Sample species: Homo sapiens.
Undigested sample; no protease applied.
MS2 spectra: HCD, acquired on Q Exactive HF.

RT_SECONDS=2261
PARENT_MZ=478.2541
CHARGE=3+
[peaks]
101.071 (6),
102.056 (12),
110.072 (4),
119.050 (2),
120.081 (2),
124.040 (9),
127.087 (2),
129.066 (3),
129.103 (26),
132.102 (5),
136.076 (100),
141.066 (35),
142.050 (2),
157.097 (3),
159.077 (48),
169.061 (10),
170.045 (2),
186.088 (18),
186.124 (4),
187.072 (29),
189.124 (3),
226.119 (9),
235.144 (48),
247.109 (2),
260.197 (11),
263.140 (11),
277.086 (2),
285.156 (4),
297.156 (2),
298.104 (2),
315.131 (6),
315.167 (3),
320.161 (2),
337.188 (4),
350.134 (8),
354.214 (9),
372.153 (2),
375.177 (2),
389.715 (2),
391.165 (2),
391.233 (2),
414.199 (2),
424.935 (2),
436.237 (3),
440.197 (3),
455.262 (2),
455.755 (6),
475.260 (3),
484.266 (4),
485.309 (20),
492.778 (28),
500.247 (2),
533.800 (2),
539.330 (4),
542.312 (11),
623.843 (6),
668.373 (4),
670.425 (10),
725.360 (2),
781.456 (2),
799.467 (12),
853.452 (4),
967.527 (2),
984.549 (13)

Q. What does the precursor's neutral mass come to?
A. 1431.740 Da, which is the difference m/z − 1.00728 multiplied by 3.

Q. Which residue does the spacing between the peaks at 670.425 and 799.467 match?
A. A gap of 129.042 fits glutamate (E), residue mass 129.043.

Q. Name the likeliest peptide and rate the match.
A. GEYVGQEGKPQKL
Estimated probability: 99%

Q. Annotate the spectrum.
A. 136.076 = Imm-Y; 235.144 = internal YV-CO; 159.077 = a2; 187.072 = b2; 492.778 = y9^2; 129.103 = internal VG-CO; 485.309 = y4; 186.088 = internal GQ; 984.549 = y9; 799.467 = y7; 102.056 = Imm-E; 260.197 = y2; 542.312 = y10^2; 263.140 = internal YV; 169.061 = b2-H2O; 670.425 = y6; 354.214 = internal KPQ; 226.119 = internal PQ; 350.134 = b3; 101.071 = Imm-Q; 455.755 = y8-NH3^2; 315.131 = internal GQE; 623.843 = y11^2; 132.102 = y1; 186.124 = internal GK; 285.156 = internal VGQ; 484.266 = y9-NH3^2; 315.167 = internal EGK; 157.097 = internal VG; 297.156 = internal EGK-H2O; 372.153 = internal GQEG; 781.456 = y7-H2O; 455.262 = y8-H2O^2; 414.199 = internal VGQE; 320.161 = internal YVG; 533.800 = y10-NH3^2; 967.527 = y9-NH3; 391.233 = y7-H2O^2

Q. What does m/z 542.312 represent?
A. It is y10^2 at m/z 542.312: the last 10 residues (VGQEGKPQKL), charge 2+.

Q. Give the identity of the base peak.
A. The peak at m/z 136.076 belongs to Imm-Y, i.e. the immonium ion of tyrosine.